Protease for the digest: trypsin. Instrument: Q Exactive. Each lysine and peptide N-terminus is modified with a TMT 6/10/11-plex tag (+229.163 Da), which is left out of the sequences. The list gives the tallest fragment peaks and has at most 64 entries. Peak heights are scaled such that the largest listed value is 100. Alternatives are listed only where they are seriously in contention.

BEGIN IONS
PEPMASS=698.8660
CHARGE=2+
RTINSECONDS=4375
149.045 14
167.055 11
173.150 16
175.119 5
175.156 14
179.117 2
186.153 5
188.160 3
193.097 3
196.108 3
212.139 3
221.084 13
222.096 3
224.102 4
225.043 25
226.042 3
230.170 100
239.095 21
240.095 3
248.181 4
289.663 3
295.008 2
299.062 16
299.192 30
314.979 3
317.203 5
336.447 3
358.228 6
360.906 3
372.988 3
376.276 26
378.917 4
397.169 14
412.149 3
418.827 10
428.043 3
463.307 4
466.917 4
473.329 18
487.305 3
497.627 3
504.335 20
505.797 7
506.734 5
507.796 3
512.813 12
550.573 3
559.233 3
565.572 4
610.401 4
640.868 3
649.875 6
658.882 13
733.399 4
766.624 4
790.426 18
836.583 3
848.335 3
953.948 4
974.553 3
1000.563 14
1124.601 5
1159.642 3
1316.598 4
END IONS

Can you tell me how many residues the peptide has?
8 amino acid residues.

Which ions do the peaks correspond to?
230.170  intact tag
376.276  y1+
397.169  b1+
487.305  y2-NH3+
504.335  y2+
649.875  prec-H3PO4++
733.399  y4+
790.426  y5+
1000.563  y7+

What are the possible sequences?
S(ph)PIGNDQK
Conf.: 99%

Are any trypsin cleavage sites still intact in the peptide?
Zero missed sites.

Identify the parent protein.
U11/U12 small nuclear ribonucleoprotein 48 kDa protein (SNRNP48, Q9M8X2), residues 565 to 572 (shared; other genes: 2).